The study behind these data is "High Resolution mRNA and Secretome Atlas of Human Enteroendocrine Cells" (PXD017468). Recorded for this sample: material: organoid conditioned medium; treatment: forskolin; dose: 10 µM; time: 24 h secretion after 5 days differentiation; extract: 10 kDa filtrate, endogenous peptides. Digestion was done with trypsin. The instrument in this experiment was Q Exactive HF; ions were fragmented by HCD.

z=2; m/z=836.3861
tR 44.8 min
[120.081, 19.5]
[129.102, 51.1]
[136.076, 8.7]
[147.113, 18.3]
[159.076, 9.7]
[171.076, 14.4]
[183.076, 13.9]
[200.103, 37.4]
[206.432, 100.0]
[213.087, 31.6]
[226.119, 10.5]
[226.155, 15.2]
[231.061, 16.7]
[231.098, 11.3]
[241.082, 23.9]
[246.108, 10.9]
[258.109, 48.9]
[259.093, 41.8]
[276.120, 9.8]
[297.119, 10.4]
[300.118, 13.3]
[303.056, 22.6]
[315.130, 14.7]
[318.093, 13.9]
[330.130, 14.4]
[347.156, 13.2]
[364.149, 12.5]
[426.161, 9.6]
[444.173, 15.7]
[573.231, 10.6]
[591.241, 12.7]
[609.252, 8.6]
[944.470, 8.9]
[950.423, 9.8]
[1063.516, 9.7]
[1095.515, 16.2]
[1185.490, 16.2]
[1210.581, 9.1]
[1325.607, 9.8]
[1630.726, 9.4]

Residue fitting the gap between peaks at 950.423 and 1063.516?
The gap is 113.093, which matches leucine or isoleucine (L/I), residue mass 113.084.

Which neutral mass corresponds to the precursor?
1670.758 Da, found by subtracting 1.00728 from the m/z and multiplying the difference by 2.

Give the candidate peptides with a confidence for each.
SGTSEFLNKMTEAQE
Confidence in the match: 99%

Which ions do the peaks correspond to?
y(2)-18 (258.109), y(2)-17 (259.093), imm F (120.081), b(10) (1095.515), b(5)-18 (444.173), b(4)-18 (315.130), y(3)-17 (330.130), y(3) (347.156), b(6)-18 (591.241), int. SEF (364.149), b(3) (246.108), y(8) (950.423), b(12) (1325.607), y(2) (276.120), y(9) (1063.516), y(10) (1210.581), b(6) (609.252)